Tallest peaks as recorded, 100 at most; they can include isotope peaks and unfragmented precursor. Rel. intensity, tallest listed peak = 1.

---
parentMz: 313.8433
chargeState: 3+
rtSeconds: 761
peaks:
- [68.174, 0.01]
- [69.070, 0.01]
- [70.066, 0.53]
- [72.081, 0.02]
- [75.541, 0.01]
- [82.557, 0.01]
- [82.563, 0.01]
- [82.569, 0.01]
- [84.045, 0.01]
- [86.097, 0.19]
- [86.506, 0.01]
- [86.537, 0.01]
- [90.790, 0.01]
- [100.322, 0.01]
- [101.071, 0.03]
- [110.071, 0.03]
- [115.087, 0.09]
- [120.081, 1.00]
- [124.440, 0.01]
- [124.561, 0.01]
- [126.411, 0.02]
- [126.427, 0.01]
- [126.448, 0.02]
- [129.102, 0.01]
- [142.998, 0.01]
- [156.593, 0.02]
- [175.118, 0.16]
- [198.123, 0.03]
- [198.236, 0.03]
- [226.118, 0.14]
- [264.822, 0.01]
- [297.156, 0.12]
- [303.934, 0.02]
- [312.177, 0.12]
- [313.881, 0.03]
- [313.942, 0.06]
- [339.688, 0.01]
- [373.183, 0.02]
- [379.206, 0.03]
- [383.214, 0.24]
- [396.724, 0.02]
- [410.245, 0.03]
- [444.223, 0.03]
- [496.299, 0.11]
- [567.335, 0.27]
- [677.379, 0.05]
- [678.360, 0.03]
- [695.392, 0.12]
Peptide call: FPQAIAHR (almost certain)
PTMs: none
Chemical formula: C43H66N14O10
Theoretical neutral mass: 938.5086 Da
Source protein: GP-PDE domain-containing protein (SMACR_06553, A0A8S8ZZJ5)
Taxon: Sordaria macrospora
Observed mass: 938.508 Da
Order not fixed by the main ion series: none
Fragment annotation: 175.118 = y1, 312.177 = y2, 156.593 = y2++, 383.214 = y3, 496.299 = y4, 567.335 = y5, 695.392 = y6, 396.724 = y7++, 264.822 = y7+++, 373.183 = b3, 444.223 = b4, 678.360 = y6-NH3, 339.688 = y6-NH3++, 198.123 = int. PQ-CO, 226.118 = int. PQ, 297.156 = int. PQA, 70.066 = P immonium, 84.045 = Q-NH3 immonium, 86.097 = L/I immonium, 101.071 = Q immonium, 110.071 = H immonium, 120.081 = F immonium

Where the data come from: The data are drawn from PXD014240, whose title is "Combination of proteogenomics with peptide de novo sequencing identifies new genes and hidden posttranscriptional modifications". The sample comes from Sordaria macrospora. The sample: strain: R19027 (wild type); genotype: wild type; genome: PRJNA391581; material: mycelium; time: 7 days; medium: BMM liquid medium; method: trypsin digestion, pH 8. Digestion: trypsin.